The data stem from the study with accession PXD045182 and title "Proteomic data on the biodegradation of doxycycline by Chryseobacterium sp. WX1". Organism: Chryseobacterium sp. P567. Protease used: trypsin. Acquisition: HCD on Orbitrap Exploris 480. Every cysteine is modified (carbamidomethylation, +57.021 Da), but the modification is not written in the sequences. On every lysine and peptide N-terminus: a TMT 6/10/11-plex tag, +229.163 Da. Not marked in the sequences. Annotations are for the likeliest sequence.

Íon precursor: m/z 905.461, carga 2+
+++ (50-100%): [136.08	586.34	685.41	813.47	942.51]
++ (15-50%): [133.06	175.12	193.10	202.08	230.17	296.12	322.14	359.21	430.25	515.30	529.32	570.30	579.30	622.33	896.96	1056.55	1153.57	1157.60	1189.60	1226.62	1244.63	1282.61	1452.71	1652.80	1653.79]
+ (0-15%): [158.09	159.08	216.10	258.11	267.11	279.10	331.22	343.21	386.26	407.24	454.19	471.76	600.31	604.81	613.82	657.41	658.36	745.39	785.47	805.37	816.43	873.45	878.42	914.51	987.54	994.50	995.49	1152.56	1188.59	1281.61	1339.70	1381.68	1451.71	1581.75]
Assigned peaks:
y1 +R 175.12
y5 622.33
y9 994.50
y11 +SA 1152.56
y12 +E 1281.61
y14 +AV 1451.71
b1 +E 359.21
b2 +A 430.25
b3 +V 529.32
b4 +E 658.36
b5 +S 745.39
b6 +A 816.43
b7 +G 873.45
b10 +ISD 1188.59
y1-17 158.09
a1 331.22
parent-17(2+) 896.96
int. SAG 216.10
imm. Y 136.08
intact tag 230.17
y9 13C 995.49
b10 13C 1189.60
y12 13C 1282.61
Best hit: EAVESAGISDINGYR
How sure: 99%
Modifications: only the fixed ones; Formula: C74[13C]4H125N20[15N]O28; Calculated monoisotopic mass: 1808.9107 Da; Intensity explained: 31%; Cleavages seen: 9 of 14; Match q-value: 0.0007; Source protein: Beta-ACP synthase (AOB46_09195, A0A0N0IWF9); Residues the ladder does not order: I8-D10, I11-Y14